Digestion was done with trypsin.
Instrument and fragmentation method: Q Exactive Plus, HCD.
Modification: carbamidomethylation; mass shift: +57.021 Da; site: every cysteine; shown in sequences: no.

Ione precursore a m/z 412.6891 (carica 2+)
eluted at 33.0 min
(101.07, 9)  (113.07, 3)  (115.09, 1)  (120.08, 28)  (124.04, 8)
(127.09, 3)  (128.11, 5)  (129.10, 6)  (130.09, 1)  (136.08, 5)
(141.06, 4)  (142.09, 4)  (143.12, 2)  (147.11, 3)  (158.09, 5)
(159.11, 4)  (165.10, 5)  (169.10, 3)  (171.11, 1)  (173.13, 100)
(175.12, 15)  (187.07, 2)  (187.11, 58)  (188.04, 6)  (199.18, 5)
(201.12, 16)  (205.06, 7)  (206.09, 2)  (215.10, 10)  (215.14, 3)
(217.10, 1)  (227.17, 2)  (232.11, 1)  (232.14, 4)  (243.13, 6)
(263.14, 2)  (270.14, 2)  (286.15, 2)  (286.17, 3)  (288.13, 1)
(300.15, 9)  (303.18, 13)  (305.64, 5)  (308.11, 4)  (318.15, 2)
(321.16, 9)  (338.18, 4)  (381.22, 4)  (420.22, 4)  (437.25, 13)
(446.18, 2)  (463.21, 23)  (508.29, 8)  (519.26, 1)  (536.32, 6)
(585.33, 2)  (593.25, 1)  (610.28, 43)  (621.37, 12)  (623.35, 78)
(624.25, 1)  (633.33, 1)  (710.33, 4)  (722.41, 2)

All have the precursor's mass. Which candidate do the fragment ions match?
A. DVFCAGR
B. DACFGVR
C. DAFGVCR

The answer is DVFCAGR, option A. b and y ion matches: 8 for A, 2 for B and 2 for C.

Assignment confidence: very strong
Peaks accounted for: 187.11 (a2) | 610.28 (y5) | 120.08 (imm(F)) | 463.21 (y4) | 175.12 (y1) | 303.18 (y3) | 215.10 (b2) | 158.09 (y1-NH3) | 305.64 (y5 2+) | 232.14 (y2) | 446.18 (y4-NH3) | 286.15 (y3-NH3) | 232.11 (y4 2+)